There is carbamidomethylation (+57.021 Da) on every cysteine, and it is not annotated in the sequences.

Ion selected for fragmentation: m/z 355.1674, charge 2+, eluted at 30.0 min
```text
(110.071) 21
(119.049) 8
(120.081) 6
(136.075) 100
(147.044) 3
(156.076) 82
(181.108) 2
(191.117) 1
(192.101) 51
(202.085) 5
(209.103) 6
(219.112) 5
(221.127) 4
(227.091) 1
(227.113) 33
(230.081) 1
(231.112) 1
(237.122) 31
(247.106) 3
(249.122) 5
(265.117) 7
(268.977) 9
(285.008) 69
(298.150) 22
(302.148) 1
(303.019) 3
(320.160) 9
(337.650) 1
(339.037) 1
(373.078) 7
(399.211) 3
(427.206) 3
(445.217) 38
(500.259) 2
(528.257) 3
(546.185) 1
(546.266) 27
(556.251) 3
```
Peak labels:
| m/z | ion |
|---|---|
| 156.076 | y1 +H |
| 227.113 | y2 +A |
| 298.150 | y3 +A |
| 445.217 | y4 +F |
| 546.266 | y5 +T |
| 265.117 | b2 +YT |
| 209.103 | y2-H2O |
| 427.206 | y4-H2O |
| 528.257 | y5-H2O |
| 247.106 | b2-H2O |
| 237.122 | a2 |
| 191.117 | int FA-CO |
| 219.112 | int FA |
| 221.127 | int TF-CO |
| 231.112 | int TF-H2O |
| 249.122 | int TF |
| 302.148 | int TFA-H2O |
| 320.160 | int TFA |
| 110.071 | immonium H |
| 120.081 | immonium F |
| 136.075 | immonium Y |
Call: YTFAAH [0.99]
Precursor error: -4.1 ppm; Explained intensity: 71%; Cleavages seen: 5 of 5; Species: Homo sapiens; Observed mass: 708.320 Da; Order taken from the database: none

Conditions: The sample was obtained from Homo sapiens. Fragmentation mode: HCD.